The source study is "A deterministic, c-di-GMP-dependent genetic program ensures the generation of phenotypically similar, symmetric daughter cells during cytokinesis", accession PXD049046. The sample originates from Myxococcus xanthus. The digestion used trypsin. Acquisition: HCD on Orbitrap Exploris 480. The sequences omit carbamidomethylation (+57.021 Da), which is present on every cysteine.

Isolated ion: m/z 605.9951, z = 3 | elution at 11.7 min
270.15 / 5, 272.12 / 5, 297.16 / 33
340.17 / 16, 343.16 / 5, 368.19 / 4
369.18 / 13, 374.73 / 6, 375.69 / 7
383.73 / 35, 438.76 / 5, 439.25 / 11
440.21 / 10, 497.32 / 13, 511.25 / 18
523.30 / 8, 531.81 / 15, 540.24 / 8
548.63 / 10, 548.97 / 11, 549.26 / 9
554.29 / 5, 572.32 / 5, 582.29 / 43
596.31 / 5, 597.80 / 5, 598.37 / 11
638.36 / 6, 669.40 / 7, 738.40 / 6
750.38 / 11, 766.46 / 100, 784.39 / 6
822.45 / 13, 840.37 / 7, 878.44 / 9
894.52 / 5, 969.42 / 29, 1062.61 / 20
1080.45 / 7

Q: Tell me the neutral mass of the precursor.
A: By the relation M = (m/z − 1.00728) × 3, M is 1814.963 Da.

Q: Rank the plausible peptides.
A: TAPAAEAAAPAQPATPRPK, very high, 99%

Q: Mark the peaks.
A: {"b3": 270.15, "internal AAE": 272.12, "internal PAQ": 297.16, "internal AAEA": 343.16, "internal APAQ": 368.19, "internal PAAE": 369.18, "y7-18^2+": 374.73, "y7^2+": 383.73, "y8-18^2+": 438.76, "y8-17^2+": 439.25, "internal PAAEA": 440.21, "y4": 497.32, "internal PAAEAA": 511.25, "y10-17^2+": 523.30, "y10^2+": 531.81, "y17^3+": 548.63, "y17^3+ M+1": 548.97, "y5": 598.37, "y13^2+": 638.36, "y6": 669.40, "y15^2+": 738.40, "y7": 766.46, "y17^2+": 822.45, "y8": 894.52, "y10": 1062.61}